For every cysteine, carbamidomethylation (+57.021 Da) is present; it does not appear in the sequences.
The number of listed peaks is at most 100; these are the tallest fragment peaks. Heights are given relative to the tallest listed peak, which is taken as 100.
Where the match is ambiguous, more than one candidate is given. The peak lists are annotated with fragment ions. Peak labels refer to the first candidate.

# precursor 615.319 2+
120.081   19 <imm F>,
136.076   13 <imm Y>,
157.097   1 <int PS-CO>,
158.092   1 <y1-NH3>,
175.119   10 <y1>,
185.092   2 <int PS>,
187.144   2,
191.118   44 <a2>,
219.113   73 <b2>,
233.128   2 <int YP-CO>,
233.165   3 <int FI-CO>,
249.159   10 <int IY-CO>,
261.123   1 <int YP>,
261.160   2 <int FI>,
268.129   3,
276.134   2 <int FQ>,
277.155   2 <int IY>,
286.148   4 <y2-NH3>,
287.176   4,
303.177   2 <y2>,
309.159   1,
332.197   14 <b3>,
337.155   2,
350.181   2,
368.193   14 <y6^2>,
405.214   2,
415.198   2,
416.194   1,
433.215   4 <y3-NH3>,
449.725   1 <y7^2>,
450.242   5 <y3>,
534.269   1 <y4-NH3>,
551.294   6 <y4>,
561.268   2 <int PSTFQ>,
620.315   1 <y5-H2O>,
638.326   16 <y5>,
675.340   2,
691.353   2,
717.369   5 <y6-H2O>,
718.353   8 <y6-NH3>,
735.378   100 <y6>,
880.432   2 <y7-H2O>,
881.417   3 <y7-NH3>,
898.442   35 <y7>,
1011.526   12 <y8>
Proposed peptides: {"AFIYPSTFQR": 0.99}
Modifications: none | Monoisotopic mass: 1228.6241 Da

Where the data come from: The sample: run type: standard. Fragmentation used: HCD. Source: synthetic peptides.